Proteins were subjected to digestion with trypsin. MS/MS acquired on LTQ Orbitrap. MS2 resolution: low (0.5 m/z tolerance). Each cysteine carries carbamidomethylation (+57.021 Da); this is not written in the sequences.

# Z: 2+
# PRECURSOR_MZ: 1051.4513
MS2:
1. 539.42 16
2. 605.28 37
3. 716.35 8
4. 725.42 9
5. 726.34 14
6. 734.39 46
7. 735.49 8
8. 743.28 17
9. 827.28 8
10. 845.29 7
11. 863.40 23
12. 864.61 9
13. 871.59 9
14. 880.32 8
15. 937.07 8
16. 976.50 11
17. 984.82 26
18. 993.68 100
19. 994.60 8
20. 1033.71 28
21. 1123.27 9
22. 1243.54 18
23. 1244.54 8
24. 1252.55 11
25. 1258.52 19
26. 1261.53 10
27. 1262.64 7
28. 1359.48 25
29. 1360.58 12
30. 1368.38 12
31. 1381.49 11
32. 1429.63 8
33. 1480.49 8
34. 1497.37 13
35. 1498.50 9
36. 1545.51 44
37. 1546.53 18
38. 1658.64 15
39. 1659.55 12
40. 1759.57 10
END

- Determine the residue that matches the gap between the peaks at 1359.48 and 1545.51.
  Difference 186.03, in line with tryptophan (W) (residue mass 186.08).

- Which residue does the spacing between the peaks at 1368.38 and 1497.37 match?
  For a gap of 128.99, the match is glutamate (E), with residue mass 129.04.

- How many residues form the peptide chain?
  It has 18 residues.

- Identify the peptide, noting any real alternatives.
  1) DNLTLWTS(ph)DLEEGGEQSK	highly likely, 95%

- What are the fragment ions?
    539.42 b5-H2O
  605.28 y6
  716.35 y7-H2O
  725.42 b6-H2O
  726.34 b6-NH3
  734.39 y7
  735.49 y7 13C
  743.28 b6
  827.28 b7-NH3
  845.29 y8-H2O
  863.40 y8
  880.32 y15++
  937.07 y16++
  976.50 y9
  993.68 y17++
  1258.52 y11
  1261.53 y12-H3PO4
  1262.64 y12-H3PO4 13C
  1359.48 y12
  1360.58 y12 13C
  1368.38 b11
  1480.49 b12-NH3
  1497.37 b12
  1498.50 b12 13C
  1545.51 y13
  1546.53 y13 13C
  1658.64 y14
  1659.55 y14 13C
  1759.57 y15

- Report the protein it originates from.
  14-3-3-like protein GF14 omicron (GRF11, Q9S9Z8), residues 227 to 244 (not unique: other genes encoding it, 3).

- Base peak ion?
  The peak at m/z 993.68 is assigned to y17++, which represents the last 17 residues (NLTLWTSDLEEGGEQSK), charge 2+.